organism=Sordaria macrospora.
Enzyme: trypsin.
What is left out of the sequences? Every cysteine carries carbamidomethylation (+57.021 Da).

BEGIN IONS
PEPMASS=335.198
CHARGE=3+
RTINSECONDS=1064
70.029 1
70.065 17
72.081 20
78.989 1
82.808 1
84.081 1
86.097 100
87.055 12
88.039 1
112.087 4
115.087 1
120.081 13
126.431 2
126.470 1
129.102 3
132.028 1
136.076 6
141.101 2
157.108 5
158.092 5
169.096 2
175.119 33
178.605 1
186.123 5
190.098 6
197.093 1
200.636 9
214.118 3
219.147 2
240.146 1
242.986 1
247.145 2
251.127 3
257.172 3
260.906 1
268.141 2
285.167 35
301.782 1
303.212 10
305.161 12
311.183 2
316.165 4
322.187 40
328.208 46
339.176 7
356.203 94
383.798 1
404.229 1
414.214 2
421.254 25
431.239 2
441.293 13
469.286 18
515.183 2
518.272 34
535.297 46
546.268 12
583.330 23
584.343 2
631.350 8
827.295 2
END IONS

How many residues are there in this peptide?
Its length is 8 residues.

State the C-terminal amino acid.
That is arginine (R).

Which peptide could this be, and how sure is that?
#1 RQALNVFR (secure, 99%)

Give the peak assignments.
86.10  Imm-L/I
356.20  b(3)
328.21  a(3)
535.30  y(4)
322.19  y(2)
285.17  b(2)
518.27  y(4)-NH3
175.12  y(1)
421.25  y(3)
583.33  b(5)
72.08  Imm-V
469.29  b(4)
120.08  Imm-F
441.29  a(4)
87.06  Imm-N
305.16  y(2)-NH3
631.35  y(5)-NH3
339.18  b(3)-NH3
186.12  int. NV-CO
158.09  y(1)-NH3
157.11  y(1)-H2O
112.09  Imm-R-NH3
214.12  int. NV
257.17  a(2)
268.14  b(2)-NH3
219.15  int. VF-CO
247.15  int. VF
178.61  b(3)²⁺
404.23  y(3)-NH3

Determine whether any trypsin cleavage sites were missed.
The enzyme failed to cut after R1, giving a count of 1.

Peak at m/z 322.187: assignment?
mz=322.187; ion=y(2); description=the last 2 residues (FR), charge 1+

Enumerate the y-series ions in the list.
y1, y2, y3 and y4.